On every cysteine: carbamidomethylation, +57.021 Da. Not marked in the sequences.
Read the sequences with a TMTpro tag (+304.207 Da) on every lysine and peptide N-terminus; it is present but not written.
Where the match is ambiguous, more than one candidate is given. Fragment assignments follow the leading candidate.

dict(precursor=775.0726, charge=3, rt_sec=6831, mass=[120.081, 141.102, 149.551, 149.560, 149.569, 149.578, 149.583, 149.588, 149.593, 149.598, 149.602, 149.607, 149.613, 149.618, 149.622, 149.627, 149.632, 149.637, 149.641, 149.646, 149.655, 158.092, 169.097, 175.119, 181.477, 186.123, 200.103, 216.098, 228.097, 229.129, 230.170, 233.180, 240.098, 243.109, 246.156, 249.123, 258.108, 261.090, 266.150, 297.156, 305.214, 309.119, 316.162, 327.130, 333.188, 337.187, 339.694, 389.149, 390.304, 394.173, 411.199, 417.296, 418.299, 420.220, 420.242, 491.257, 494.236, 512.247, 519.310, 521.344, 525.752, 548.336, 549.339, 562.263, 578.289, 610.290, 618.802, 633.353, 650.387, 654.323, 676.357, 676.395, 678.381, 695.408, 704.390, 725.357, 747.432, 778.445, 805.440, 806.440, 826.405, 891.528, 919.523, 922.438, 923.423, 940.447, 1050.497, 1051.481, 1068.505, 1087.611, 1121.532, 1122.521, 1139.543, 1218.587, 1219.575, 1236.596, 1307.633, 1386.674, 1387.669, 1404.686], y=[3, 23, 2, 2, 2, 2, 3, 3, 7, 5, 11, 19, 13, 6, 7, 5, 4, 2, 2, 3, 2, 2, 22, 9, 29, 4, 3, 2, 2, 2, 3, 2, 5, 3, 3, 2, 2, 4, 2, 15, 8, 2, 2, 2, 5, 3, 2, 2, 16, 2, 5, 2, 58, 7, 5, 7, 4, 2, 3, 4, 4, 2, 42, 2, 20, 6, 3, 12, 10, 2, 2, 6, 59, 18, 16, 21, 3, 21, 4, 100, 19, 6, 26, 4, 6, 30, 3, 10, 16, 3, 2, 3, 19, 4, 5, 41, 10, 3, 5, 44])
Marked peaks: 175.119: y1+ +R; 246.156: y2+ +A; 333.188: y3+ +S; 420.220: y4+ +S; 491.257: y5+ +A; 578.289: y6+ +S; 725.357: y7+ +F; 826.405: y8+ +T; 940.447: y9+ +N; 1068.505: y10+ +Q; 1139.543: y11+ +A; 1236.596: y12+ +P; 618.802: y12++; 1307.633: y13+ +A; 654.323: y13++; 1404.686: y14+ +P; 418.299: b1+ +I; 549.339: b2+ +M; 678.381: b3+ +E; 806.440: b4+ +Q; 919.523: b5+ +I; 1087.611: b7+ +PA; 158.092: y1-NH3+; 229.129: y2-NH3+; 316.162: y3-NH3+; 922.438: y9-H2O+; 923.423: y9-NH3+; 1050.497: y10-H2O+; 1051.481: y10-NH3+; 525.752: y10-H2O++; 1121.532: y11-H2O+; 1122.521: y11-NH3+; 1218.587: y12-H2O+; 1219.575: y12-NH3+; 610.290: y12-NH3++; 1386.674: y14-H2O+; 1387.669: y14-NH3+; 390.304: a1+; 521.344: a2+; 650.387: a3+; 778.445: a4+; 891.528: a5+; 141.102: int PA-CO; 169.097: int PA; 200.103: int AQ; 216.098: int NT; 240.098: int EQ-H2O; 243.109: int QN; 249.123: int TF; 258.108: int EQ; 261.090: int ME; 266.150: int PAP; 297.156: int PAQ; 337.187: int PAPA; 389.149: int MEQ; 411.199: int PAQN; 512.247: int PAQNT; 120.081: Imm-F; 305.214: whole tag
Likeliest peptide: IMEQIPAPAQNTFSASSAR
Certainty: confident
Close rivals: nothing close
Mods: only the fixed ones | Molecular formula: C94[13C]7H164N26[15N]2O32S | Error: -0.1 ppm | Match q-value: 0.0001 | Source protein: Protein phosphatase 1 regulatory subunit 12B (Ppp1r12b, Q8BG95) | Protein positions: 399-417 | Organism: Mus musculus | Precursor neutral mass: 2322.196 Da | Residues whose order the peaks leave open: none

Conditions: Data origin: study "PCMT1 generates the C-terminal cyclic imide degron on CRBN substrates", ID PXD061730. Species listed for the study: Homo sapiens and Mus musculus. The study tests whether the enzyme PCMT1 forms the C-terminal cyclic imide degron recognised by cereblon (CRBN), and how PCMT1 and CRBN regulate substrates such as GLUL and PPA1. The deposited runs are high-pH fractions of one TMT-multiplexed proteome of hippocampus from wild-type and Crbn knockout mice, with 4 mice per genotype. Sample details: run type: fraction series; material: hippocampus; tmt channels: wild type and Crbn knockout mice (4 each); fraction: 14. The digest was prepared with trypsin. These are HCD spectra acquired on Orbitrap Eclipse.